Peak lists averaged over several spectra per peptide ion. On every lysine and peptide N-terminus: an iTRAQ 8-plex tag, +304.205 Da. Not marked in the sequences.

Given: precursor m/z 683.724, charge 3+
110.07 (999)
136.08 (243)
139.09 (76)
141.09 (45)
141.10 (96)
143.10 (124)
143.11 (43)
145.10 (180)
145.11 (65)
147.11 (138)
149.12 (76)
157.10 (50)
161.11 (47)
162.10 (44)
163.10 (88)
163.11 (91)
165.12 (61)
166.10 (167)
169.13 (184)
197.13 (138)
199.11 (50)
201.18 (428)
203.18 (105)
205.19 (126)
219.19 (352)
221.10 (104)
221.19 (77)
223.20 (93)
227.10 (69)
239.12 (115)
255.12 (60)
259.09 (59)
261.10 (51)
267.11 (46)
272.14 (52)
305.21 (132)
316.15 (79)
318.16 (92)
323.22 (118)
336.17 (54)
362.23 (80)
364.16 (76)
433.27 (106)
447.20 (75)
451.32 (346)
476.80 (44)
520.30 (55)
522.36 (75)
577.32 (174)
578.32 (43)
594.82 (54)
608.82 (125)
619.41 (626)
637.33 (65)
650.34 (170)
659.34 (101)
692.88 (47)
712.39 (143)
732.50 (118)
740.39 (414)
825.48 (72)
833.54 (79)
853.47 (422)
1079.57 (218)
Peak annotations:
y1+ +K: 451.32
y2+ +A: 522.36
y3+ +P: 619.41
y4+ +L: 732.50
y5+ +T: 833.54
b1+ +G: 362.23
b2+ +A: 433.27
b3+ +S: 520.30
b4+ +G: 577.32
b5+ +Y: 740.39
b6+ +L: 853.47
b8+ +PE: 1079.57
b9++ +H: 608.82
b10++ +T: 659.34
y6-H2O++: 476.80
b10-H2O++: 650.34
a5+: 712.39
a6+: 825.48
internal PE-CO: 199.11
internal HT-H2O: 221.10
internal PE: 227.10
internal HT: 239.12
internal EH: 267.11
internal PEH: 364.16
imm(H): 110.07
imm(Y): 136.08
cleaved tag: 305.21
b4+ M+1: 578.32
Possible peptides:
1) GASGYLPEHTLPAK	0.99
PTMs: only the fixed ones; Elemental formula: C79[13C]14H149N23[15N]2O26; Theoretical neutral mass: 2048.1516 Da; Share of listed intensity explained: 59%; Protein match: Glycerophosphodiester phosphodiesterase, periplasmic (glpQ, P09394); Location: 38-51

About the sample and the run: Source species: Escherichia coli. Fragmented by HCD.